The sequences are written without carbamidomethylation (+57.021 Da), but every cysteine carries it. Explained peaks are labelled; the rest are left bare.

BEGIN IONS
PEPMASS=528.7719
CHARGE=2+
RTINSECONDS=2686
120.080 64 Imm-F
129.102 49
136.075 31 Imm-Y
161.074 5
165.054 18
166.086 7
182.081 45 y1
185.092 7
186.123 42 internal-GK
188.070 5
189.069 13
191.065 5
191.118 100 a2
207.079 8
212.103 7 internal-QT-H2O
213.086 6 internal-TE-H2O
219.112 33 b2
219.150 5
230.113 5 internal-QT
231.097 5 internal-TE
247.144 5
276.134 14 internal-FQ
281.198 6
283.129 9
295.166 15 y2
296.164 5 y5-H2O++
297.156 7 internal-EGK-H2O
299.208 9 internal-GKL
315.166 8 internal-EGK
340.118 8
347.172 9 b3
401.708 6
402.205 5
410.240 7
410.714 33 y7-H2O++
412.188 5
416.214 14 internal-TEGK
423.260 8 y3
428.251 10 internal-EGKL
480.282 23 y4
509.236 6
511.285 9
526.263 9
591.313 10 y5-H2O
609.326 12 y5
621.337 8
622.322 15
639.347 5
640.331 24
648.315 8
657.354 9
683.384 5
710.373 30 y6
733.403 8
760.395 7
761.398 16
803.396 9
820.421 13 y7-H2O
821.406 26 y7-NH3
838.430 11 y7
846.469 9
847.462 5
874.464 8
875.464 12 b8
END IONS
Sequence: AFQTEGKLY - 0.99
Modified residues: none
Molecular formula: C49H73N11O15
Calculated mass: 1055.5288 Da
Error: +0.5 ppm
Explained intensity: 65%
Precursor neutral mass: 1055.529 Da
Order not shown by the fragments: A1-F2

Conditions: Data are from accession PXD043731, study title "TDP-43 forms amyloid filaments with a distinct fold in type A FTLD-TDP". The analysed material came from Homo sapiens. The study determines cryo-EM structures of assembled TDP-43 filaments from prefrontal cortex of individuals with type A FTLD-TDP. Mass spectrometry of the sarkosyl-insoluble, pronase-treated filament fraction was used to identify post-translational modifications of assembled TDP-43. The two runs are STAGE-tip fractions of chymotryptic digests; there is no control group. Peptides were produced with chymotrypsin as the protease. Fragmentation: HCD; instrument: Orbitrap Eclipse.